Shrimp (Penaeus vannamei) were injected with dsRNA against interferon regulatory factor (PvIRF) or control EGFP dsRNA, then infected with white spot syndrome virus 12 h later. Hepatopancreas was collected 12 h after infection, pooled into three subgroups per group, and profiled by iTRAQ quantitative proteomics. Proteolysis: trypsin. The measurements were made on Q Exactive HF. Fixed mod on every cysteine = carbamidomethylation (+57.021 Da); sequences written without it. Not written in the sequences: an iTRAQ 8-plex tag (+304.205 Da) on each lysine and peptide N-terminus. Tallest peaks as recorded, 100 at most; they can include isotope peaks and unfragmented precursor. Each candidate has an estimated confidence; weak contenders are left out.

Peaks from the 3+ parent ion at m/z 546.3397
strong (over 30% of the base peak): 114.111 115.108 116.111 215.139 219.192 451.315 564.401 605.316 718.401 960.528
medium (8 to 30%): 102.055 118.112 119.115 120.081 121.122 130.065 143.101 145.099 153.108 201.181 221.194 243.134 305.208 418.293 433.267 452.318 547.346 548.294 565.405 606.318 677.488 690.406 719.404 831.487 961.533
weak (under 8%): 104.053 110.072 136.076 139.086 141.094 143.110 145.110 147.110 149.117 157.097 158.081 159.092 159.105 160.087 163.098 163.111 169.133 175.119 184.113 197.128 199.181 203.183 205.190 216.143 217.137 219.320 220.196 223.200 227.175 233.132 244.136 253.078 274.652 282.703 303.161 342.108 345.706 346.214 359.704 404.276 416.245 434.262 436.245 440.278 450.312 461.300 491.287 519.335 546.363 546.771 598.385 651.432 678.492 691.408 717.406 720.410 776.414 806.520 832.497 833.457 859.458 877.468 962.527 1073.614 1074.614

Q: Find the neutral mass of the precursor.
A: Multiplying (m/z − 1.00728) by 3 gives a neutral mass of 1635.997 Da.

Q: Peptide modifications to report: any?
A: No modifications to list.

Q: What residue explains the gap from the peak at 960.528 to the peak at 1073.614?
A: The spacing comes out at 113.086. That corresponds to leucine or isoleucine (L/I), residue mass 113.084.

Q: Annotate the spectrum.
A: y1 +K = 451.32, y2 +I = 564.40, y2^2 = 282.70, y3 +L = 677.49, y4 +E = 806.52, b1 +Q = 433.27, b2 +D = 548.29, b3 +G = 605.32, b4 +I = 718.40, b5 +L = 831.49, b6 +E = 960.53, b7 +L = 1073.61, a4 = 690.41, internal IL-CO = 199.18, internal LE-CO = 215.14, internal IL = 227.18, internal LE = 243.13, imm E = 102.06, reporter = 114.11, reporter = 115.11, reporter = 116.11, reporter = 118.11, reporter = 119.12, reporter = 121.12, internal LE-CO iso1 = 216.14, internal LE iso1 = 244.14, y1 iso1 = 452.32, y2 iso1 = 565.41, b3 iso1 = 606.32, y3 iso1 = 678.49, a4 iso1 = 691.41, b4 iso1 = 719.40, b4 iso2 = 720.41, b5 iso1 = 832.50, b6 iso1 = 961.53, b7 iso1 = 1074.61

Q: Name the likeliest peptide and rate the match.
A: QDGILELIK [99%]

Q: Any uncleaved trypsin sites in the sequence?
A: The peptide contains none.

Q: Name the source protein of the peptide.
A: Arginine kinase Lit v 2 (B0FRF9), residues 343 to 351; the same sequence is also encoded elsewhere (other genes: 2).

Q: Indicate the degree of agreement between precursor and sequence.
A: A theoretical m/z of 546.3413 puts the error at -2.9 ppm.

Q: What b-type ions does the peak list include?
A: b1, b2, b3, b4, b5, b6 and b7.